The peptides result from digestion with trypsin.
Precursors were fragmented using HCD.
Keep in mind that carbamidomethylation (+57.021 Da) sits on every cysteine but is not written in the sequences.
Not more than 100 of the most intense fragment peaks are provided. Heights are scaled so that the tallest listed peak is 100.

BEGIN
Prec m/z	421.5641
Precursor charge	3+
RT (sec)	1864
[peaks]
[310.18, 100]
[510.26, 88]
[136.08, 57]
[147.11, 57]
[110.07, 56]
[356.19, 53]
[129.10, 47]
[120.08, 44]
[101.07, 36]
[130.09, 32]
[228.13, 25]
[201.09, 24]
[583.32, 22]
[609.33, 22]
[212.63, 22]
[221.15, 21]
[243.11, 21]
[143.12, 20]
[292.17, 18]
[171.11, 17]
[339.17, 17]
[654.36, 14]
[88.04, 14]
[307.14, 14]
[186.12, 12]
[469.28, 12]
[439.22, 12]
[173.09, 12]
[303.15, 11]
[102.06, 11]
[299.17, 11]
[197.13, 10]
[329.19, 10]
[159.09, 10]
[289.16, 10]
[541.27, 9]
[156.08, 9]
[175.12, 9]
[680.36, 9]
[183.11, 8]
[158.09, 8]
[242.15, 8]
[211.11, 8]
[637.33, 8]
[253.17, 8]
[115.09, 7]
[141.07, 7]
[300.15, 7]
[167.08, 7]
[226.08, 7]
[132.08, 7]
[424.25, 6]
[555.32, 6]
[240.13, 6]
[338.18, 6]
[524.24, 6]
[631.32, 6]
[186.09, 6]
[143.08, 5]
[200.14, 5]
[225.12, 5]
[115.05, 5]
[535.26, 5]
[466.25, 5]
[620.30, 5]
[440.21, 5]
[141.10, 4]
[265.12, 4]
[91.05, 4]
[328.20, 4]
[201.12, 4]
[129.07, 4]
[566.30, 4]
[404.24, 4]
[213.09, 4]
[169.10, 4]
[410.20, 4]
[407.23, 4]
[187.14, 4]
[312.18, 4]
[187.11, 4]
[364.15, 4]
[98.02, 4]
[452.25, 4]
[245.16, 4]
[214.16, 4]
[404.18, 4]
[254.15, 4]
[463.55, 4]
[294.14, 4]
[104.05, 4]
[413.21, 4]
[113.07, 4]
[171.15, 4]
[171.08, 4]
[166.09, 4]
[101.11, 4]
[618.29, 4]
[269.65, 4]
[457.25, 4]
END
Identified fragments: 147.11 = y1 | 310.18 = y2 | 439.22 = y3 | 510.26 = y4 | 609.33 = y5 | 680.36 = y6 | 228.13 = b2 | 356.19 = b3 | 469.28 = b4 | 583.32 = b5 | 654.36 = b6 | 129.10 = y1-H2O | 130.09 = y1-NH3 | 292.17 = y2-H2O | 211.11 = b2-NH3 | 338.18 = b3-H2O | 339.17 = b3-NH3 | 452.25 = b4-NH3 | 566.30 = b5-NH3 | 637.33 = b6-NH3 | 200.14 = a2 | 328.20 = a3 | 555.32 = a5 | 143.12 = AV-CO internal | 158.09 = NA-CO internal | 171.11 = AV internal | 173.09 = AE-CO internal | 186.09 = NA internal | 201.09 = AE internal | 214.16 = QI-CO internal | 242.15 = QI internal | 243.11 = NQ internal | 299.17 = INA internal | 300.15 = VAE internal | 364.15 = AEY internal | 101.07 = immonium Q | 101.11 = immonium K | 102.06 = immonium E | 136.08 = immonium Y
ID: LNQINAVAEYK (almost certain, 99%)
Mods: none
Molecular formula: C56H91N15O18
Monoisotopic mass: 1261.6667 Da
Mass error: +3.0 ppm
Intensity explained: 63%
Bond coverage: 9 of 10
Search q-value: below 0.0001
Precursor neutral mass: 1261.670 Da